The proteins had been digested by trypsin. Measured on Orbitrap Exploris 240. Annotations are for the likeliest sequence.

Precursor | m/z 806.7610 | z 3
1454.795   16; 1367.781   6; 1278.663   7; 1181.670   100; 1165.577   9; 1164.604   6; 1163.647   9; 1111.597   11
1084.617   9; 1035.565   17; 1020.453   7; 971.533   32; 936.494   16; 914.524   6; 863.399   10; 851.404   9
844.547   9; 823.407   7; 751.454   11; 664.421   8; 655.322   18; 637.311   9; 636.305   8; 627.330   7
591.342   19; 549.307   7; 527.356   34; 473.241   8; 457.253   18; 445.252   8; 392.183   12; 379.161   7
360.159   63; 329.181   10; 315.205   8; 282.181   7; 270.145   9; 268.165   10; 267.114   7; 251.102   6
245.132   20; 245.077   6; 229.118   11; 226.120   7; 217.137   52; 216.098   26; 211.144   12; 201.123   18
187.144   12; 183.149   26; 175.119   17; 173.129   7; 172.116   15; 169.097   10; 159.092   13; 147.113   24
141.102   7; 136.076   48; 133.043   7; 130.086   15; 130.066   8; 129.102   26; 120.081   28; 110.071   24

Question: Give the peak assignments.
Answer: 147.113 y1, 527.356 y5, 664.421 y6, 751.454 y7, 914.524 y8, 971.533 y9, 1084.617 y10, 1181.670 y11, 591.342 y11++, 1367.781 y13, 1454.795 y14, 245.132 b2, 360.159 b3, 473.241 b4, 636.305 b5, 851.404 b7, 129.102 y1-H2O, 130.086 y1-NH3, 1163.647 y11-H2O, 217.137 a2, 445.252 a4, 823.407 a7, 141.102 int(PA-CO), 169.097 int(PA), 173.129 int(IS-CO), 183.149 int(PI-CO), 201.123 int(IS), 211.144 int(PI), 216.098 int(SQ), 229.118 int(LD), 251.102 int(YS), 268.165 int(PIG), 282.181 int(PAL), 329.181 int(SQI), 379.161 int(YSQ), 392.183 int(DLY), 655.322 int(PIGYSH), 110.071 immonium H, 136.076 immonium Y

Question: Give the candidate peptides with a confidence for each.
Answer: {"MLDLYSQISSVPIGYSHPALVK": "high"}